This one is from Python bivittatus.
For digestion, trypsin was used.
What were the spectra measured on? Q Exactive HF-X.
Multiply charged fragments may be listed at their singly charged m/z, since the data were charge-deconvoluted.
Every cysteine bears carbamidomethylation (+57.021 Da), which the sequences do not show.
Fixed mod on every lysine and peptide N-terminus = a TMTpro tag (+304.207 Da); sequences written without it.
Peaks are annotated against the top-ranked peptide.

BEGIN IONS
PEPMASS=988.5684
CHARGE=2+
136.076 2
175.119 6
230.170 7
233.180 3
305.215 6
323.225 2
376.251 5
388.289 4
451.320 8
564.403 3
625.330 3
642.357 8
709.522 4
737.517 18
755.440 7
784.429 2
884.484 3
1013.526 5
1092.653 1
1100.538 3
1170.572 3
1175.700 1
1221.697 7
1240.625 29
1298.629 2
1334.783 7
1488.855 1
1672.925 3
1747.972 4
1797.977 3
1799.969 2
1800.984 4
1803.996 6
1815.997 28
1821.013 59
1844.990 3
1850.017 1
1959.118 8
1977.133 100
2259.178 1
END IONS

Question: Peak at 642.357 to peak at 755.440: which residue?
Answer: The match is leucine or isoleucine (L/I): gap 113.083, residue mass 113.084.

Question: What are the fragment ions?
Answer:
y1 +R	175.119
y6	642.357
y7 +I	755.440
y8 +E	884.484
y9 +E	1013.526
b1 +K	737.517
b4 +PEE	1092.653
b5 +E	1221.697
b6 +I	1334.783
b8 +PG	1488.855
y6-NH3	625.330
a1	709.522
tag ion	305.215

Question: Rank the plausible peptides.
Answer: {"KPEEEIPGIAER": "99%"}

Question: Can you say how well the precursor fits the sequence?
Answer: Calculation gives m/z 988.5690, hence an error of -0.7 ppm.

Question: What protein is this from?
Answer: RNA-binding protein 20 (RBM20, A0A9F2REA0), residues 356 to 367.

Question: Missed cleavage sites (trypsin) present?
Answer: None.